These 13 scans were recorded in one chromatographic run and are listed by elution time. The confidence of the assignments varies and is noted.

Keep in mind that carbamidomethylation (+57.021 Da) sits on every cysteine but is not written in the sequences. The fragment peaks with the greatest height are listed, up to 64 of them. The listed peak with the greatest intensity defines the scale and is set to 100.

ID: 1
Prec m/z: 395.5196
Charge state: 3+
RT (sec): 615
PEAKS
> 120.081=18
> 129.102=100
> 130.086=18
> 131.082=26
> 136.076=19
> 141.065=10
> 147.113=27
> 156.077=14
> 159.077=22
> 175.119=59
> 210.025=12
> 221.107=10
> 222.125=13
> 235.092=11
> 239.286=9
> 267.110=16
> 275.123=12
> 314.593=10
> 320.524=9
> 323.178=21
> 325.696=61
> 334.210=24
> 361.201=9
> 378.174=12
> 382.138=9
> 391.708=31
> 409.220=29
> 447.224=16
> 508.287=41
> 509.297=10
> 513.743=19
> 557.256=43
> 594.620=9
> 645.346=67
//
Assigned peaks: 131.08: a2; 136.08: imm(Y); 141.07: b2-H2O; 159.08: b2; 175.12: y1; 267.11: int EH; 323.18: y5++; 382.14: int DEH; 391.71: y6++; 409.22: y3; 447.22: y7-H2O++; 508.29: y4; 513.74: y8++; 557.26: y9++; 645.35: y5
Top hit: ASDEHHVYAR, 0.98
Matched intensity: 52%
Bonds covered: 7 of 9
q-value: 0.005
Stretches of unproven order: D3-E4, Y8-A9

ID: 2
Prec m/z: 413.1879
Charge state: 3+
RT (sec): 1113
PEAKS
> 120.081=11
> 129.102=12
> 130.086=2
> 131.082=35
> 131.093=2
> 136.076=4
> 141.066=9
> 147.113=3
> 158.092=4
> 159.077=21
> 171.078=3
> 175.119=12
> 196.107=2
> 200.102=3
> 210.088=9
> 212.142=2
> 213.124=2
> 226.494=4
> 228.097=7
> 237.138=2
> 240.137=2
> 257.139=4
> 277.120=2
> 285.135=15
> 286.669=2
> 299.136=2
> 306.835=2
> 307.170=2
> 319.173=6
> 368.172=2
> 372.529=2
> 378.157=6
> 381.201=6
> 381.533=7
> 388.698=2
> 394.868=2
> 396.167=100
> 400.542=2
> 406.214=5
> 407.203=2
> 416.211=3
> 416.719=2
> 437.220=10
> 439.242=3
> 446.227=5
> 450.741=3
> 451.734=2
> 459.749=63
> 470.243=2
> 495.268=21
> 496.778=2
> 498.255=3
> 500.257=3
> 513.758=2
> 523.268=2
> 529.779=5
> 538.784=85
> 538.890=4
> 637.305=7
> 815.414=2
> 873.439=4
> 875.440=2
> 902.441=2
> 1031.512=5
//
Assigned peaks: no ion series assigned
Top hit: unidentified

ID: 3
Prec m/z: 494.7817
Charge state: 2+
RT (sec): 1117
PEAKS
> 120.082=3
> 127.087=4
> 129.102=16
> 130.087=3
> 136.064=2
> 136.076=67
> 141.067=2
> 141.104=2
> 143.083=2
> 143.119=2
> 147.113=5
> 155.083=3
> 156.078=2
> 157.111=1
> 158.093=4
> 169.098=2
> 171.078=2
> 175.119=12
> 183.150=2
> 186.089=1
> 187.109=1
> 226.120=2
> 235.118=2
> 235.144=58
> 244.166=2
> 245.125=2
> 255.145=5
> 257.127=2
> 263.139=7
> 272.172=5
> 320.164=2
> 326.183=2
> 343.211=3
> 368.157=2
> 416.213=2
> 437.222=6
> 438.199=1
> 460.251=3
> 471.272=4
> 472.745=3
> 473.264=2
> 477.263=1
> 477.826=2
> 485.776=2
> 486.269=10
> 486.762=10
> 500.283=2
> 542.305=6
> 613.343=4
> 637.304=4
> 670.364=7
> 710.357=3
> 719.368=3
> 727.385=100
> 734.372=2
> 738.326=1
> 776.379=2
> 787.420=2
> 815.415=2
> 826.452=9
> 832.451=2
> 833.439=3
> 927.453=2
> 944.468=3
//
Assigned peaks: 158.09: y1-NH3; 175.12: y1; 245.13: y2-NH3; 471.27: y4-H2O; 485.78: precursor-H2O++; 486.27: precursor-NH3++; 500.28: b4; 719.37: y6; 815.42: y7-NH3; 832.45: y7
Top hit: RLTELNSR, 0.75

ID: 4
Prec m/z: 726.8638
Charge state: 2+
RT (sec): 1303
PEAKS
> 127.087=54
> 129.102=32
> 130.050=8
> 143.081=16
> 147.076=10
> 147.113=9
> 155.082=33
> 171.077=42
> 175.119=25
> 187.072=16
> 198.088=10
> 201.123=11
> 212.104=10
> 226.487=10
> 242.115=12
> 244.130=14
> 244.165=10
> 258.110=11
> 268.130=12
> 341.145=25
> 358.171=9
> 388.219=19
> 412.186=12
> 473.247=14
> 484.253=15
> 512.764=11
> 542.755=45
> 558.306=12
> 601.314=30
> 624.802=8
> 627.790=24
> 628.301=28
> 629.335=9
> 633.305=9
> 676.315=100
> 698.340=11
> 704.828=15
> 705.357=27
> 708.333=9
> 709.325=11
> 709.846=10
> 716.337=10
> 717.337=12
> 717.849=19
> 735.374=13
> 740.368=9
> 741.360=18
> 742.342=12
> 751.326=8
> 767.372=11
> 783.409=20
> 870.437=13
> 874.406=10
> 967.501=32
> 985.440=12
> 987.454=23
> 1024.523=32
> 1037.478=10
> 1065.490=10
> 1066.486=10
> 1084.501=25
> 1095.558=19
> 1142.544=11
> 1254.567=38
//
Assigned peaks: no ion series assigned
Top hit: unidentified

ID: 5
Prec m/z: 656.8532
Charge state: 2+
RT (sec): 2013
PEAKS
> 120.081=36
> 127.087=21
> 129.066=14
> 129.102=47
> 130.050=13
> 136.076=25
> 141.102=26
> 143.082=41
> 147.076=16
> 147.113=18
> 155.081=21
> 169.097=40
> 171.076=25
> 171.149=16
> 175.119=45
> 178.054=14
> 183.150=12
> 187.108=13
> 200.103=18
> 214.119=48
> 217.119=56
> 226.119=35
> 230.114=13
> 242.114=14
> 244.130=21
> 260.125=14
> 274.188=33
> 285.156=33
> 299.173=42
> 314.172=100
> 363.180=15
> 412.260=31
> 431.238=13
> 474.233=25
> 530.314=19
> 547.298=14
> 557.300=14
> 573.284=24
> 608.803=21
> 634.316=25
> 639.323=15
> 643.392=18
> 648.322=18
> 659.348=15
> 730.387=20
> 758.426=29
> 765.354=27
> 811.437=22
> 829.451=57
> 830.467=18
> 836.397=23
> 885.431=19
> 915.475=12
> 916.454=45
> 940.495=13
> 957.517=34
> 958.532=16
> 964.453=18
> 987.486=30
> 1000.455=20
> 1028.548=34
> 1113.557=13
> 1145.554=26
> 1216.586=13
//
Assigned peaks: 175.12: y1; 285.16: b3; 659.35: y7; 758.43: y8; 811.44: y9-H2O; 829.45: y9; 940.50: y11-NH3; 957.52: y11; 1028.55: y12
Top hit: AVNAAGAVIAAGDGR, 0.50
Likely co-fragmented peptide: FAQQAMGTSDVR [z=2] - 274.19: y2; 634.32: y6; 765.35: y7; 836.40: y8; 964.45: y9

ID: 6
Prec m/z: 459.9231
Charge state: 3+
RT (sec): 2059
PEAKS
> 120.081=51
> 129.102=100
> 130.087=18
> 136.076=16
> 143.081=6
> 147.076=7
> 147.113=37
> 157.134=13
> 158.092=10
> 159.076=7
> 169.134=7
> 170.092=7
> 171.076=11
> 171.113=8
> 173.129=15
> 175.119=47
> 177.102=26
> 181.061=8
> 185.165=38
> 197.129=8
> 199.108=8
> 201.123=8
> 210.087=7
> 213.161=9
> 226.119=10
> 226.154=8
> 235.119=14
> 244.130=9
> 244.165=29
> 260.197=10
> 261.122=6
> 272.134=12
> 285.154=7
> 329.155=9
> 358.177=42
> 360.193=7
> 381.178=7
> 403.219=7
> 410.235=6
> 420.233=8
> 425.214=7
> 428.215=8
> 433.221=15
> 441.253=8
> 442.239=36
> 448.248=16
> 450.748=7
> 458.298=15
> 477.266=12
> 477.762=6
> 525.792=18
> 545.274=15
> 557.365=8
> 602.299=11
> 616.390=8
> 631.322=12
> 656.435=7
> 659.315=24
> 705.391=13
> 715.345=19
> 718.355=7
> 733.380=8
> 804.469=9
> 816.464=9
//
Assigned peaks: 120.08: imm(F); 129.10: y1-H2O; 130.09: y1-NH3; 147.11: y1; 185.17: a2; 213.16: b2; 226.15: y2-H2O; 244.17: y2; 477.27: y8++; 525.79: y9++; 616.39: y5; 816.46: y7
Top hit: LVDPHAEPFKPK, 0.95
Matched intensity: 35%
Bonds covered: 7 of 11
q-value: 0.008
Stretches of unproven order: L1-V2, A6-E7, P8-K10

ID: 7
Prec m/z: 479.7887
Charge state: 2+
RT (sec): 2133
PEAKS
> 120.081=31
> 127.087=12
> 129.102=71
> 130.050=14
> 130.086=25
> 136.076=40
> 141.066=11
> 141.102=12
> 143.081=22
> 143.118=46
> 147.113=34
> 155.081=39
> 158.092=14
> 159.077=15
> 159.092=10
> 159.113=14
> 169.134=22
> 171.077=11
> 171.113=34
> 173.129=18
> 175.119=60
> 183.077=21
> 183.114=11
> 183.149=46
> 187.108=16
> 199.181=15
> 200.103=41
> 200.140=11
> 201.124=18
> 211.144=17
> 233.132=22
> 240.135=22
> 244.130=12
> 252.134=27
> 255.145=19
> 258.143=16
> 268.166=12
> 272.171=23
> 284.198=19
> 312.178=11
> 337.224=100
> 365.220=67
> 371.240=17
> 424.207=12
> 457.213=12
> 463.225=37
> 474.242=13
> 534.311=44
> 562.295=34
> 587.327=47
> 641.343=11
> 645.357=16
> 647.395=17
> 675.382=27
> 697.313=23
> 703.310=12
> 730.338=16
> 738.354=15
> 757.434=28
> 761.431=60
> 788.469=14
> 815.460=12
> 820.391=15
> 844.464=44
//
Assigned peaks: 143.12: a2; 158.09: y1-NH3; 171.11: b2; 175.12: y1; 284.20: b3; 463.23: y5; 562.30: y6; 675.38: y7; 788.47: y8
Top hit: AVILVGGSSR, 0.80

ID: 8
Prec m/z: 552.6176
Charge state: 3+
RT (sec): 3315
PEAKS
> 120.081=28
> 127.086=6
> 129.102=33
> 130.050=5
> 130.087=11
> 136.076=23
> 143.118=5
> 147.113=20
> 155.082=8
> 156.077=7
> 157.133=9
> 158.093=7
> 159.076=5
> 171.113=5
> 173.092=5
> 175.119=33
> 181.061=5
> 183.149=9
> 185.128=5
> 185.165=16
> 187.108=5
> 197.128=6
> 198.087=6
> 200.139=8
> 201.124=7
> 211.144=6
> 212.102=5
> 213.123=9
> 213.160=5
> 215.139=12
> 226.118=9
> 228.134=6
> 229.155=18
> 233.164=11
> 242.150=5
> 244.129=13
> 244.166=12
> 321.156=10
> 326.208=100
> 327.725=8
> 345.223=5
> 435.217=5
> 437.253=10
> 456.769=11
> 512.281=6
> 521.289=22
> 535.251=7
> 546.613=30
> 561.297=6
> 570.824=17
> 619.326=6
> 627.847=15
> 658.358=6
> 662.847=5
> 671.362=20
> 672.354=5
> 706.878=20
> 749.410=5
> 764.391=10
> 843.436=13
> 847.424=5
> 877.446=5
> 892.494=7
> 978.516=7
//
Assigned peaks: 158.09: y1-NH3; 175.12: y1; 327.73: y5++; 456.77: y7++; 512.28: y8-H2O++; 521.29: y8++; 546.61: precursor-H2O+++; 570.82: y9++; 619.33: y10-NH3++; 627.85: y10++; 662.85: y11-NH3++; 671.36: y11++; 706.88: y12++; 764.39: y13++
Top hit: QDASNVEEELRPLR, 0.99
Matched intensity: 28%
Bonds covered: 9 of 13
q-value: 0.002
Stretches of unproven order: L10-L13

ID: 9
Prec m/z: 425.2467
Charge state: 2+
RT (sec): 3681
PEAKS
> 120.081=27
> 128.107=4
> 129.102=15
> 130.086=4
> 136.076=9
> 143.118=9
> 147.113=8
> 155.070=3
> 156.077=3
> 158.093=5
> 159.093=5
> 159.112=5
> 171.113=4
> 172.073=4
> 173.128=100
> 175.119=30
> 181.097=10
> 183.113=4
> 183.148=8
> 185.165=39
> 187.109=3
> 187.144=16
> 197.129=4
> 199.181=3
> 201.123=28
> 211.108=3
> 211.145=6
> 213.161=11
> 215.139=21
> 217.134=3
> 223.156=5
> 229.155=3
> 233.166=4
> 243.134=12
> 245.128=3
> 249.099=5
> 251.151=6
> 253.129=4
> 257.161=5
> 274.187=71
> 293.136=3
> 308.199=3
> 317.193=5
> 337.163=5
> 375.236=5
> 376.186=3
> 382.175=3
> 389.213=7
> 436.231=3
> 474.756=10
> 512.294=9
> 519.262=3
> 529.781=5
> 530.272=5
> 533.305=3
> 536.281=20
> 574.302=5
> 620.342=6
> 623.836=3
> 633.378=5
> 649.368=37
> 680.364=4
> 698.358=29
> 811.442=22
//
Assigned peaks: 120.08: imm(F); 158.09: y1-NH3; 173.13: a2; 175.12: y1; 183.11: b2-H2O; 201.12: b2; 257.16: y2-NH3; 274.19: y2; 376.19: int IFD; 389.21: y3; 519.26: y4-NH3; 536.28: y4; 649.37: y5
Top hit: SIIFDVR, 0.90
Matched intensity: 48%
Bonds covered: 5 of 6
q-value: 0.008
Stretches of unproven order: S1-I2

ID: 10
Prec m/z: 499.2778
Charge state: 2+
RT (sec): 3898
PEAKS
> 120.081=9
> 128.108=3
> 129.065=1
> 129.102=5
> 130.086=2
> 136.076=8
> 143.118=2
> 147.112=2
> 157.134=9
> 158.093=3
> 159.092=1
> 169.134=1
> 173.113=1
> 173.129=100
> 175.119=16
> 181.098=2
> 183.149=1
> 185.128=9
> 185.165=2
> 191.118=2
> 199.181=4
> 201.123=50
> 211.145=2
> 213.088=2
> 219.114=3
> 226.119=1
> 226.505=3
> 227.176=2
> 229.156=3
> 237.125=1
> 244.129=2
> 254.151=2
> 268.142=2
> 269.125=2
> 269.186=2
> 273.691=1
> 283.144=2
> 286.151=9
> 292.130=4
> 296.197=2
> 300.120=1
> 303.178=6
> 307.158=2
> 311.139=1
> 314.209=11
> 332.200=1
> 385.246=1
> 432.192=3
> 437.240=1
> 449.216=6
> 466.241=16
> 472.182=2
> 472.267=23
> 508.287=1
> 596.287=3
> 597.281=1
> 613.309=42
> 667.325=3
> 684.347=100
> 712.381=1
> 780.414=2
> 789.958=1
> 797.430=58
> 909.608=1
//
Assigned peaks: 120.08: imm(F); 136.08: imm(Y); 157.13: int IA-CO; 158.09: y1-NH3; 173.13: a2; 175.12: y1; 185.13: int IA; 191.12: int AF-CO; 199.18: int LI-CO; 201.12: b2; 219.11: int AF; 227.18: int LI; 283.14: int FY-CO; 286.15: y2-NH3; 292.13: int YQ; 296.20: b3-H2O; 303.18: y2; 307.16: y4++; 311.14: int FY; 314.21: b3; 332.20: int IAF; 385.25: b4; 449.22: y3-NH3; 466.24: y3; 596.29: y4-NH3; 613.31: y4; 667.33: y5-NH3; 684.35: y5; 797.43: y6
Top hit: SLIAFYQR, 0.95
Matched intensity: 85%
Bonds covered: 6 of 7
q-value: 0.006
Stretches of unproven order: S1-L2

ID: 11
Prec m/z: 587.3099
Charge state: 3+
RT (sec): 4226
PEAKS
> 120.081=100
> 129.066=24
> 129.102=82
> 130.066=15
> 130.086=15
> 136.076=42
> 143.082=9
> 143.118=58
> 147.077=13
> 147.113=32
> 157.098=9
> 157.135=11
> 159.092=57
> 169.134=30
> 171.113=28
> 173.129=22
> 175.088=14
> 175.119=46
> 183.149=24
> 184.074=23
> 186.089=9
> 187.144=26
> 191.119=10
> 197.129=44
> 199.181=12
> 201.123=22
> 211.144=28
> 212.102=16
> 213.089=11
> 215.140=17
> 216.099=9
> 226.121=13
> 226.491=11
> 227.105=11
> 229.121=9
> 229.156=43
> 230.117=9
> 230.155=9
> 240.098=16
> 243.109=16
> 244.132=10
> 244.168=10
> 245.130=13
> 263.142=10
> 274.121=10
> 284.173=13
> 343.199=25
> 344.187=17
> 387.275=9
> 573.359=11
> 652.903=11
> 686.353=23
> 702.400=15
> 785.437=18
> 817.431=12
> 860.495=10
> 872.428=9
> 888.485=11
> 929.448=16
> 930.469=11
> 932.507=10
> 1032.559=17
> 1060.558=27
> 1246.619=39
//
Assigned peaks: 120.08: imm(F); 143.12: a2; 159.09: imm(W); 171.11: b2; 175.12: y1; 387.28: y3; 573.36: y4; 702.40: y5; 817.43: y6; 1246.62: y10
Top hit: VANTKPANFDEWIVR, 0.90
Matched intensity: 28%
Bonds covered: 7 of 14
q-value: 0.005
Stretches of unproven order: V1-A2, N3-K5, P6-F9, I13-V14

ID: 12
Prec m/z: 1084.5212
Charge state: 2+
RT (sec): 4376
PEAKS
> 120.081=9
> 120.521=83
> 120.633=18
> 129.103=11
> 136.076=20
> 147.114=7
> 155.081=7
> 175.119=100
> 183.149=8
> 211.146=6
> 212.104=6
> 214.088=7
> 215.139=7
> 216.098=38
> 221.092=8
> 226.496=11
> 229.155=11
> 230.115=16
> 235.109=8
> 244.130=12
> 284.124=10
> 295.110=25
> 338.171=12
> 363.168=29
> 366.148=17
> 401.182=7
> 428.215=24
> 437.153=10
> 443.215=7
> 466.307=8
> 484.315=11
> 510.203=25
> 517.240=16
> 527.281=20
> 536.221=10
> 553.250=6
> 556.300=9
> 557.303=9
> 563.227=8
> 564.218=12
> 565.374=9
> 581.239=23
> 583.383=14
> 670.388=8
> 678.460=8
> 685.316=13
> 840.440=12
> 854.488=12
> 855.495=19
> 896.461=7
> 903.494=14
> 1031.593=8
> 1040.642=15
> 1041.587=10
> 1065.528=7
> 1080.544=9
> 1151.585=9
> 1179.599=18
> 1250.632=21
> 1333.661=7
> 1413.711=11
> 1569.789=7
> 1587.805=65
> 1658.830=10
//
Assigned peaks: 120.08: imm(F); 136.08: imm(Y); 216.10: b2; 338.17: y3; 363.17: b3; 366.15: int FM[Oxidation]A; 510.20: b4; 517.24: b5-CH4SO; 563.23: b5-H2O; 564.22: b5-NH3; 581.24: b5; 903.49: y9; 1031.59: y10; 1569.79: y16-H2O; 1587.81: y16; 1658.83: y17
Top hit: TNFM[Oxidation]APGTGEDKPLGQVAYGV, 0.90
Matched intensity: 31%
Bonds covered: 7 of 20
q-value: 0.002
Stretches of unproven order: T1-N2, P6-D11, P13-A18, Y19-V21

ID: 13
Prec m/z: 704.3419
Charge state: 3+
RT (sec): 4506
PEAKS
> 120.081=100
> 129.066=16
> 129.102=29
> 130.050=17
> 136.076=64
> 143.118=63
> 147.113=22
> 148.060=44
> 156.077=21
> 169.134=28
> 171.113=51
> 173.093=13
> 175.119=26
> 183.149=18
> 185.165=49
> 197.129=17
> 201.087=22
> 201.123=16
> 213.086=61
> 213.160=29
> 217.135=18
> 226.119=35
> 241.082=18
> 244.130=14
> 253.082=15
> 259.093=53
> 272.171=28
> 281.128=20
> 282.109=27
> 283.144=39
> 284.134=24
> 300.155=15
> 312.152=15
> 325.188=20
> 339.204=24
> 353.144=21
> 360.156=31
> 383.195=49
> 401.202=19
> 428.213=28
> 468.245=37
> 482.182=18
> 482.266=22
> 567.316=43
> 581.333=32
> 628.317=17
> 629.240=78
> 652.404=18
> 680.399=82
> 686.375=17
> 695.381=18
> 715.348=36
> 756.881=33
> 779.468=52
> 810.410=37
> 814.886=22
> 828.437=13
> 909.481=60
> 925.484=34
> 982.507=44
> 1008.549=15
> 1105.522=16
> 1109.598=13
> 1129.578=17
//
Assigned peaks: 120.08: imm(F); 129.10: y1-H2O; 136.08: imm(Y); 147.11: y1; 283.14: a2; 300.16: y5++; 1105.52: y9
Top hit: FYNPVQGTVYLDDHDISK, 0.45

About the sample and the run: Organism: Sporothrix sp. EVs lyophilized, bead-lysed in 8 M urea, reduced (DTT), alkylated (iodoacetamide), trypsin-digested, stage-tip desalted; nanoLC C18 90-min gradient on Orbitrap Exploris 480, DDA with HCD. The digesting enzyme was trypsin. These are HCD spectra acquired on Orbitrap Exploris 480.